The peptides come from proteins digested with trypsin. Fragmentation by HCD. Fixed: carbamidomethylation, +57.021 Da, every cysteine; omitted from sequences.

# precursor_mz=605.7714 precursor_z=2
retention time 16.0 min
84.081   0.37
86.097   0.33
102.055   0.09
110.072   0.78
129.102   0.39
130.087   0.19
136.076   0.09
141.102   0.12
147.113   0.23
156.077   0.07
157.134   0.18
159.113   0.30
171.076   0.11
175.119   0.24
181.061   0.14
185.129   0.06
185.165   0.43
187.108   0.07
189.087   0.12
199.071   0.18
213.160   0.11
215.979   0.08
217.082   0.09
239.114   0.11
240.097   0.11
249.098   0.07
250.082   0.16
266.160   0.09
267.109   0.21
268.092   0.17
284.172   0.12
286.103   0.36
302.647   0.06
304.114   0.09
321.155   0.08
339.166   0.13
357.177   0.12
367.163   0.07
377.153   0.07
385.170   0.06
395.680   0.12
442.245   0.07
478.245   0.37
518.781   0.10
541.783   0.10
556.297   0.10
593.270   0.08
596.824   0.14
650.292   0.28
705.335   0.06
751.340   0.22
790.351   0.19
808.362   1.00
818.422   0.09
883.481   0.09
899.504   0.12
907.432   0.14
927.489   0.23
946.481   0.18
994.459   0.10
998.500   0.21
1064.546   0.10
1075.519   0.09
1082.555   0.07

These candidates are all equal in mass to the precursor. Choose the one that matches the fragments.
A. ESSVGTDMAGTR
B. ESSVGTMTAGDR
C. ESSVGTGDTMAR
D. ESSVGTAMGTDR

Candidate C. The b and y ions that match come to 8 for A, 8 for B, 10 for C and 8 for D.

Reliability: almost certain, 99%
Annotation: 175.119 y1; 478.245 y4; 593.270 y5; 650.292 y6; 751.340 y7; 808.362 y8; 907.432 y9; 994.459 y10; 217.082 b2; 304.114 b3; 790.351 y8-H2O; 395.680 y8-H2O 2+; 199.071 b2-H2O; 286.103 b3-H2O; 385.170 b4-H2O; 102.055 a1; 189.087 a2
Likely also present: VLDSLRNEHK (2+, m/z 605.83): 147.113 y1; 213.160 b2; 284.172 y2; 883.481 y7; 927.489 b8; 998.500 y8; 1064.546 b9